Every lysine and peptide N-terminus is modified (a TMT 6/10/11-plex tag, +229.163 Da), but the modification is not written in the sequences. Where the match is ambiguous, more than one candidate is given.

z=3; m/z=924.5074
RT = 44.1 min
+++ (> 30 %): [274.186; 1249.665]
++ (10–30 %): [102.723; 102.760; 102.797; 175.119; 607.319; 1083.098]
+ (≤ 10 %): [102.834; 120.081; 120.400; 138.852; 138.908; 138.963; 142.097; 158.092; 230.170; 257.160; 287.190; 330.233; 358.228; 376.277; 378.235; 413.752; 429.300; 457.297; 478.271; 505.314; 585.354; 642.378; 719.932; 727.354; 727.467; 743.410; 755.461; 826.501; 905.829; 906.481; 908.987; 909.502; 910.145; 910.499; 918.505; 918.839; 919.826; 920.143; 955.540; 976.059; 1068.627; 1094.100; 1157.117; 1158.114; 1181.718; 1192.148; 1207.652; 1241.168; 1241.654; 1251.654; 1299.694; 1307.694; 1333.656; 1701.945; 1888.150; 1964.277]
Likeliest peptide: GAVQGIAELITRPGLMNVDFADVR, fairly confident
PTMs: only the fixed ones
Chemical formula: C119[13C]4H204N33[15N]O36S
Theoretical neutral mass: 2770.5003 Da
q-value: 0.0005
Observed mass: 2770.500 Da
Order not fixed by the main ion series: T11-R12, P13-N17, V18-D19, F20-A21
Peak identities: imm(F) at 120.081; y1-NH3 at 158.092; y1 at 175.119; whole tag at 230.170; y2-NH3 at 257.160; y2 at 274.186; b1 at 287.190; a2 at 330.233; b2 at 358.228; a3 at 429.300; b3 at 457.297; b4 at 585.354; y5 at 607.319; b5 at 642.378; b12^2 at 719.932; a6 at 727.467; b6 at 755.461; b7 at 826.501; y16^2 at 908.987; precursor-H2O^3 at 918.505; precursor-NH3^3 at 918.839; b8 at 955.540; b17^2 at 976.059; b9 at 1068.627; b19^2 at 1083.098; y21^2 at 1158.114; b10 at 1181.718; b21^2 at 1192.148; y22^2 at 1207.652; b22^2 at 1249.665; y12 at 1333.656

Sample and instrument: Enzyme: trypsin. How were the ions fragmented? By HCD.